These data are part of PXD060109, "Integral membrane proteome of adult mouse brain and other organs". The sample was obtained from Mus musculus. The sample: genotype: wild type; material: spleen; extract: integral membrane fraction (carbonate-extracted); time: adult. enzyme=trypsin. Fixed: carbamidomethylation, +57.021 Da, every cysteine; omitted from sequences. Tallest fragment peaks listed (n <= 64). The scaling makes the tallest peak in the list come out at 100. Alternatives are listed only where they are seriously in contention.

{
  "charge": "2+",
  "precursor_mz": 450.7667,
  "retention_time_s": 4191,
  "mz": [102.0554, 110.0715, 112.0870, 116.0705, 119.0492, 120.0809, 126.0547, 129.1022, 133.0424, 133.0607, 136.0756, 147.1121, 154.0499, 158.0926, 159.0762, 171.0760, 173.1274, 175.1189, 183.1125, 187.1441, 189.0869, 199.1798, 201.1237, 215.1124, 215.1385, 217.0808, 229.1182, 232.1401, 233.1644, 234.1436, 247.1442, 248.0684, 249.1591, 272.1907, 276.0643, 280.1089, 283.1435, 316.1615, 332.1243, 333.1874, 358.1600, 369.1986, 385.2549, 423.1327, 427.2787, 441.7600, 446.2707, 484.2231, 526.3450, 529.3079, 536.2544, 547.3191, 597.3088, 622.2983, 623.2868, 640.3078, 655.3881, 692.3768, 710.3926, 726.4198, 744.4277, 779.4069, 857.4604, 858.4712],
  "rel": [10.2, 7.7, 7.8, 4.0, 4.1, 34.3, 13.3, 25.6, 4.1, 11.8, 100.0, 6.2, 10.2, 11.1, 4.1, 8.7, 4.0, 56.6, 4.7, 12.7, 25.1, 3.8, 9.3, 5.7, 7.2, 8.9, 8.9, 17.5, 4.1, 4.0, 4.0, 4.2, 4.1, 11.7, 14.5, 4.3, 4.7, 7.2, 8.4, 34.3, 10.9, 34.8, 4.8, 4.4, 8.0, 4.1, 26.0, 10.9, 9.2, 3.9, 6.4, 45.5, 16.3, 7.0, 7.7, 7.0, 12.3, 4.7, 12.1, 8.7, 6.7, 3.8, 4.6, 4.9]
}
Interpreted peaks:
102.0554 → imm. E
112.0870 → imm. R-NH3
158.0926 → y1-NH3
175.1189 → y1
201.1237 → a2
229.1182 → b2
272.1907 → y4++
358.1600 → b3
427.2787 → y3-NH3
441.7600 → p-H2O++
526.3450 → y4-NH3
655.3881 → y5-NH3
726.4198 → b6
Candidate sequences: {"LDEVRLR": "40%"}
Measured neutral mass: 899.519 Da
Likely co-fragmented peptide: SEDCFILDHGR/3 at m/z 450.20, with b2 217.0808, y2 232.1401, y3 369.1986, y4 484.2231, y5 597.3088, y6 710.3926, y7 857.4604